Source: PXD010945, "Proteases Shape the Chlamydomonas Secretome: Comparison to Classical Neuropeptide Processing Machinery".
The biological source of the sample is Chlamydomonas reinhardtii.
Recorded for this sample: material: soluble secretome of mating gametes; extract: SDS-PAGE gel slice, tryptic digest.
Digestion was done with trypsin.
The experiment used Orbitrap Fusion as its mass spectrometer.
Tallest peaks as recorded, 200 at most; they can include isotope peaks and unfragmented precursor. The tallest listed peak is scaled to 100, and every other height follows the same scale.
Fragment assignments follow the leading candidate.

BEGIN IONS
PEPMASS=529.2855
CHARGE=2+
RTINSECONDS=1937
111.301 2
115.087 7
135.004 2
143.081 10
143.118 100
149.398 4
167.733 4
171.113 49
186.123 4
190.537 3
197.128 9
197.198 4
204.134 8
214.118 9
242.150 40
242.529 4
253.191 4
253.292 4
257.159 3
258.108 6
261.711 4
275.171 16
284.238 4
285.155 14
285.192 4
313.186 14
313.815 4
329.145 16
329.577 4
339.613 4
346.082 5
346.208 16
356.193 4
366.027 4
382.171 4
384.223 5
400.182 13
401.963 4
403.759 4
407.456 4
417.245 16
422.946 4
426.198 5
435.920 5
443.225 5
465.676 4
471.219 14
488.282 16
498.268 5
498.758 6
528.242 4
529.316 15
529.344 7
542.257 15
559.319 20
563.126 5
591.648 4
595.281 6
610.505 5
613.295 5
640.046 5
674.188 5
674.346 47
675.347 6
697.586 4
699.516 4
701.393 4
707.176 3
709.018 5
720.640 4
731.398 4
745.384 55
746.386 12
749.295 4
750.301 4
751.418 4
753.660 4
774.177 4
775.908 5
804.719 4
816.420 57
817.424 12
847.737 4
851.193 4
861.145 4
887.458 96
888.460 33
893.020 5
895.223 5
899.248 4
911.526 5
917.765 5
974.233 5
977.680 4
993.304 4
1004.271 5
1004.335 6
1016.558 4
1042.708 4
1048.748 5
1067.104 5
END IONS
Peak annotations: 115.087 [int(AA-CO)], 143.081 [int(AA)], 143.118 [a2], 171.113 [b2], 186.123 [y2-H2O], 204.134 [y2], 214.118 [int(AAA)], 242.150 [b3], 257.159 [y3-H2O], 258.108 [int(AAD)], 275.171 [y3], 285.155 [int(AAAA)], 285.192 [a4], 313.186 [b4], 329.145 [int(AAAD)], 346.208 [y4], 384.223 [b5], 417.245 [y5], 488.282 [y6], 559.319 [y7], 674.346 [y8], 675.347 [y8 M+1], 745.384 [y9], 746.386 [y9 M+1], 816.420 [y10], 817.424 [y10 M+1], 887.458 [y11], 888.460 [y11 M+1]
Ranked matches:
1) AVAAADAAAAAGK - very high
PTMs: none; Chemical formula: C44H76N14O16; Theoretical neutral mass: 1056.5564 Da; Share of listed intensity explained: 66%; Backbone bonds with an ion: 10 of 12; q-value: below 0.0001; Source protein: Alanine--tRNA ligase (CHLRE_02g143200v5, A0A2K3E3Y9); Taxon: Chlamydomonas reinhardtii; Measured neutral mass: 1056.556 Da